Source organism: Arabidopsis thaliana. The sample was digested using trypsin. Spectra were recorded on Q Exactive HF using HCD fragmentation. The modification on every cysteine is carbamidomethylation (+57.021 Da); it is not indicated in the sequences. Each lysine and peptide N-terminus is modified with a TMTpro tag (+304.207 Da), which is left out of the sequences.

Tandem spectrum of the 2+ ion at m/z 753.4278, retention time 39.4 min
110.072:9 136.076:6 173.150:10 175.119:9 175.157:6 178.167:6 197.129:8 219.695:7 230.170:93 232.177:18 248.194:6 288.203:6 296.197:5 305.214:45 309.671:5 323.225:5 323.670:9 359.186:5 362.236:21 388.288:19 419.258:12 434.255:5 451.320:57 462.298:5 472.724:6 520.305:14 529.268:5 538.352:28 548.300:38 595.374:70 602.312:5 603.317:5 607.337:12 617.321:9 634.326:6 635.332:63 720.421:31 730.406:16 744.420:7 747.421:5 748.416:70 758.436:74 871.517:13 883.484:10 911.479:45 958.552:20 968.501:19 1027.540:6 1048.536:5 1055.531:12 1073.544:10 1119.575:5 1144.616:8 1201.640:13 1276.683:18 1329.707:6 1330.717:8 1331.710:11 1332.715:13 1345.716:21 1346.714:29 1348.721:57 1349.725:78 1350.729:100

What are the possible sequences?
GGESIYGSK
Reliability: very high
Alternative assignments: none in contention

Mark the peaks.
136.08 [immonium Y], 305.21 [cleaved tag], 362.24 [b1], 419.26 [b2], 451.32 [y1], 520.31 [a3], 538.35 [y2], 548.30 [b3], 595.37 [y3], 607.34 [a4], 617.32 [b4-H2O], 635.33 [b4], 720.42 [a5], 730.41 [b5-H2O], 744.42 [precursor-H2O++], 748.42 [b5], 758.44 [y4], 871.52 [y5], 883.48 [a6], 911.48 [b6], 958.55 [y6], 968.50 [b7], 1027.54 [a8], 1055.53 [b8], 1144.62 [y8]

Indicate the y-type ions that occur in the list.
y1, y2, y3, y4, y5, y6 and y8.